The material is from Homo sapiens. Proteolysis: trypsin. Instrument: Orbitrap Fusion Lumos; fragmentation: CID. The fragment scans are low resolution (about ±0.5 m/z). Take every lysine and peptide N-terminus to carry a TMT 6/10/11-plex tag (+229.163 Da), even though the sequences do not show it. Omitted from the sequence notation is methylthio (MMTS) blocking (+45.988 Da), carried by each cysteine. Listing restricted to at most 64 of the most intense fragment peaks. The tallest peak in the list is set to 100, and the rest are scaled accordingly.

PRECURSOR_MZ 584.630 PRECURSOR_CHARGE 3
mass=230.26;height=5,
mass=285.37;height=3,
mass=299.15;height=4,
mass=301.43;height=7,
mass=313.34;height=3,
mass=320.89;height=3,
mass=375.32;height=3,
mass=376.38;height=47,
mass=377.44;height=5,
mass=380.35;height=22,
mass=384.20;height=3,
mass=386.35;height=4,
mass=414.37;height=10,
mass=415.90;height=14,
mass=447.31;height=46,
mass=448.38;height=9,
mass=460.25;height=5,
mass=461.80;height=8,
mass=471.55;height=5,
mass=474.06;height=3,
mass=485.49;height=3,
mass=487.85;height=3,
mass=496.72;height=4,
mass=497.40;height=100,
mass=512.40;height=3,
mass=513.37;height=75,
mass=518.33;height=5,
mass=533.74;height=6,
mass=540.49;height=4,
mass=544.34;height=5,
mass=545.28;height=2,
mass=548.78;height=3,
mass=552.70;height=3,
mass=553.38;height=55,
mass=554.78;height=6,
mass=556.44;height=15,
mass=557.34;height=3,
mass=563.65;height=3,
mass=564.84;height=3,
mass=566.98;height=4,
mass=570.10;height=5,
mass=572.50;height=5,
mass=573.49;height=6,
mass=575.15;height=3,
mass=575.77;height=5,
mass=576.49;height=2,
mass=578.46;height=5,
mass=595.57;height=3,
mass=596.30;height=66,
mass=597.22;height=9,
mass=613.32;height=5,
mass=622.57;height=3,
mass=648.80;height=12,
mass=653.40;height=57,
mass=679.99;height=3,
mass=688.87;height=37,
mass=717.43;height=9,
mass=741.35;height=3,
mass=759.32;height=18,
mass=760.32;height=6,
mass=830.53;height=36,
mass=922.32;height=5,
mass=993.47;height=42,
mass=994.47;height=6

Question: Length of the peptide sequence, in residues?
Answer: Length: 11 residues.

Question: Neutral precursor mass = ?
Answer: Taking the proton mass 1.00728 off the m/z and then multiplying by 3 gives 1750.868 Da.

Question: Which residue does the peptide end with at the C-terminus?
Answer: The residue is lysine (K).

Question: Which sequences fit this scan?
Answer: AEDTALYYCAK
Conf.: 99%

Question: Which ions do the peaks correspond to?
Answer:
376.38 y1
447.31 y2
596.30 y3
759.32 y4
380.35 y4^2
922.32 y5
461.80 y5^2
518.33 y6^2
717.43 b5
830.53 b6
415.90 b6^2
993.47 b7
497.40 b7^2
653.40 b9^2
688.87 b10^2
377.44 y1 iso1
448.38 y2 iso1
597.22 y3 iso1
760.32 y4 iso1
994.47 b7 iso1

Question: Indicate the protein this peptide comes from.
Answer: Immunoglobulin heavy variable 3-43D (IGHV3-43D, P0DP04), residues 107 to 117 (other genes whose proteins hold it: 1).

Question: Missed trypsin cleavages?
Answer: Zero missed sites.